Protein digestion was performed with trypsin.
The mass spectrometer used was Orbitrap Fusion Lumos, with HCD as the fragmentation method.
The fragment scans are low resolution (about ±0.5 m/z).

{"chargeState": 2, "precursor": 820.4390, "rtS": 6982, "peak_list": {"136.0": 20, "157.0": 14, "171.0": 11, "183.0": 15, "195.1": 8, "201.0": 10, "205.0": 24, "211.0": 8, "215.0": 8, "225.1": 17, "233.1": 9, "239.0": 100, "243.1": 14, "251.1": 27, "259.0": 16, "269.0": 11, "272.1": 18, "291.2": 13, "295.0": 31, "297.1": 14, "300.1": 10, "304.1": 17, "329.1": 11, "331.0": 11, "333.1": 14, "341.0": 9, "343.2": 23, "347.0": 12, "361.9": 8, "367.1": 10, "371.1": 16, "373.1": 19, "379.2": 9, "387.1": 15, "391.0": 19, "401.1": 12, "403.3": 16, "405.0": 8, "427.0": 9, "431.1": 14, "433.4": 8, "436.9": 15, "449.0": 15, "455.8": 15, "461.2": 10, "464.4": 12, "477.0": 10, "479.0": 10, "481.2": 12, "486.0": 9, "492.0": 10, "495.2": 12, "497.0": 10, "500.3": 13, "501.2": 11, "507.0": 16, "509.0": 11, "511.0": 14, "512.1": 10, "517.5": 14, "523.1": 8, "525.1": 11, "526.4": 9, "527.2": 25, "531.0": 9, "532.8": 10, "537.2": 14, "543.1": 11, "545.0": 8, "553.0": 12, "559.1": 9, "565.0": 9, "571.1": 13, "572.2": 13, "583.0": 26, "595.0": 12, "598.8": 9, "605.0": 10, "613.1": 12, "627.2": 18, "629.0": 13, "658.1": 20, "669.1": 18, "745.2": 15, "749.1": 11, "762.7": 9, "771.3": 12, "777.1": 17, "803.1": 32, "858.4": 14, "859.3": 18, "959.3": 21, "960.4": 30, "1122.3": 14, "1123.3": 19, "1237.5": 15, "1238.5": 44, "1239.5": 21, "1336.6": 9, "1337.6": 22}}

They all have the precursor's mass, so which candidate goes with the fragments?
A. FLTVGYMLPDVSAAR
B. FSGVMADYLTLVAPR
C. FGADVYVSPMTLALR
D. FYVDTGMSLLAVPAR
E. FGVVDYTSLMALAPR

E, namely FGVVDYTSLMALAPR.

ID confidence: 99%
Assignments:
- imm Y, 136.0
- y1-H2O, 157.0
- b2, 205.0
- y2, 272.1
- b3, 304.1
- y3, 343.2
- b4, 403.3
- y5, 527.2
- y7, 771.3
- y8, 858.4
- y11, 1237.5
- y12, 1336.6